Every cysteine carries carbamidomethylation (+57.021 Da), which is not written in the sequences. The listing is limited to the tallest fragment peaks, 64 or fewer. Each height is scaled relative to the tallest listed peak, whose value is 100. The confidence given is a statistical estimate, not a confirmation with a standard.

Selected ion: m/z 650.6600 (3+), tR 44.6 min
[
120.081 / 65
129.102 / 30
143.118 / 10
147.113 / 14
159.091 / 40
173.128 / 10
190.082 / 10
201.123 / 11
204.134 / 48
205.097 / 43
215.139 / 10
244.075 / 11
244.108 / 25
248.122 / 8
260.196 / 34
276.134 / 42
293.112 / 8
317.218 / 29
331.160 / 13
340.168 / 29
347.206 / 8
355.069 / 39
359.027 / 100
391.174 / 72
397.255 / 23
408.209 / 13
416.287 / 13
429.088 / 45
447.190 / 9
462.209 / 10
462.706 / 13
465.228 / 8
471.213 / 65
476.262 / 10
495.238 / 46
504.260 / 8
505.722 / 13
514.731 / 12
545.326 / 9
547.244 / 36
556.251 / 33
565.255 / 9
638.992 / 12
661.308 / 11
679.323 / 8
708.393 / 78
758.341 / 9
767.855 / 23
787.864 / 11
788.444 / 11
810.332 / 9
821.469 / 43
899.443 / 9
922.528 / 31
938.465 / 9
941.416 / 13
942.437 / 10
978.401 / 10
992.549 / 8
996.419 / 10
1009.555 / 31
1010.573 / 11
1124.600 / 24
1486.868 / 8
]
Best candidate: RNHSPSFN(deam)STIYEVIGK (confident, 99%)
Elemental formula: C86H132N24O28
Precursor mass error: -3.1 ppm
From protein: Natural killer cell receptor 2B4 (CD244, Q9BZW8)
Observed mass: 1948.958 Da
Assigned peaks:
[
120.081 / 65 (imm F)
129.102 / 30 (y1-18)
143.118 / 10 (?)
147.113 / 14 (y1)
159.091 / 40 (?)
173.128 / 10 (?)
190.082 / 10 (?)
201.123 / 11 (?)
204.134 / 48 (y2)
205.097 / 43 (?)
215.139 / 10 (TI internal)
244.075 / 11 (?)
244.108 / 25 (?)
248.122 / 8 (b4(2+))
260.196 / 34 (?)
276.134 / 42 (?)
293.112 / 8 (YE internal)
317.218 / 29 (y3)
331.160 / 13 (b6-18(2+))
340.168 / 29 (b6(2+))
347.206 / 8 (?)
355.069 / 39 (?)
359.027 / 100 (?)
391.174 / 72 (?)
397.255 / 23 (?)
408.209 / 13 (b3)
416.287 / 13 (y4)
429.088 / 45 (?)
447.190 / 9 (PSFN(deam) internal)
462.209 / 10 (b8-18(2+))
462.706 / 13 (b8-17(2+))
465.228 / 8 (?)
471.213 / 65 (b8(2+))
476.262 / 10 (?)
495.238 / 46 (b4)
504.260 / 8 (?)
505.722 / 13 (b9-18(2+))
514.731 / 12 (b9(2+))
545.326 / 9 (y5)
547.244 / 36 (?)
556.251 / 33 (b10-18(2+))
565.255 / 9 (b10(2+))
638.992 / 12 (?)
661.308 / 11 (b6-18)
679.323 / 8 (b6)
708.393 / 78 (y6)
758.341 / 9 (?)
767.855 / 23 (b13(2+))
787.864 / 11 (?)
788.444 / 11 (?)
810.332 / 9 (?)
821.469 / 43 (y7)
899.443 / 9 (?)
922.528 / 31 (y8)
938.465 / 9 (?)
941.416 / 13 (b8)
942.437 / 10 (?)
978.401 / 10 (?)
992.549 / 8 (?)
996.419 / 10 (?)
1009.555 / 31 (y9)
1010.573 / 11 (?)
1124.600 / 24 (y10)
1486.868 / 8 (?)
]

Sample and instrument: Origin (species): Homo sapiens. enzyme=trypsin. The technique used to fragment the peptides was HCD.